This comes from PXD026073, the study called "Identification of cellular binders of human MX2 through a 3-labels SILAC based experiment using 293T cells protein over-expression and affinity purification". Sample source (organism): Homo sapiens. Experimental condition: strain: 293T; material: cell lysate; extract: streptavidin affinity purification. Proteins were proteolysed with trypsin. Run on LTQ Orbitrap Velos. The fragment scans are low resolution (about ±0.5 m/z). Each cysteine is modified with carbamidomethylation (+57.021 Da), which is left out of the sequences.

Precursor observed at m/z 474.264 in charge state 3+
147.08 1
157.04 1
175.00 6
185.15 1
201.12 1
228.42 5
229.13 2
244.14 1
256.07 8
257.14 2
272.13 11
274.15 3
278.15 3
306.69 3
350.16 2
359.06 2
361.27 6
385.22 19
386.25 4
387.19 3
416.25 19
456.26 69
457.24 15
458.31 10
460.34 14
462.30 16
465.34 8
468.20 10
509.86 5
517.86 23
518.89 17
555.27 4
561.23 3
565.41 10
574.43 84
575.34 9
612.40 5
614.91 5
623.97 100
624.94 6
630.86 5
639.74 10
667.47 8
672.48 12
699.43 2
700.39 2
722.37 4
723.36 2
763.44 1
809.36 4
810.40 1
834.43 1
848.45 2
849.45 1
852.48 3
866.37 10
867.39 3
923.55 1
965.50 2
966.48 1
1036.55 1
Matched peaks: 272.13: y2 +PR, 385.22: y3 +L, 456.26: y4 +A, 555.27: y5 +V, 278.15: y5²⁺, 612.40: y6 +G, 306.69: y6²⁺, 699.43: y7 +S, 350.16: y7²⁺, 517.86: y10²⁺ +E[Cation:Na]AL, 574.43: y11²⁺ +L, 667.47: y13²⁺ +SV, 274.15: b3 +SSV, 387.19: b4 +L, 722.37: b7 +E[Cation:Na]AL, 809.36: b8 +S, 866.37: b9 +G, 965.50: b10 +V, 1036.55: b11 +A, 565.41: y11-H2O²⁺, 256.07: b3-H2O, 848.45: b9-H2O, 623.97: y12²⁺ or b13²⁺, 468.20: prec-H2O³⁺, 386.25: y3 M+1, 457.24: y4 M+1, 723.36: b7 M+1, 810.40: b8 M+1, 849.45: b9-H2O M+1, 867.39: b9 M+1, 966.48: b10 M+1
Candidate peptides:
- SSVLEALSGVALPR plus a sodium ion in place of a proton (+21.982 Da), site not determined (high)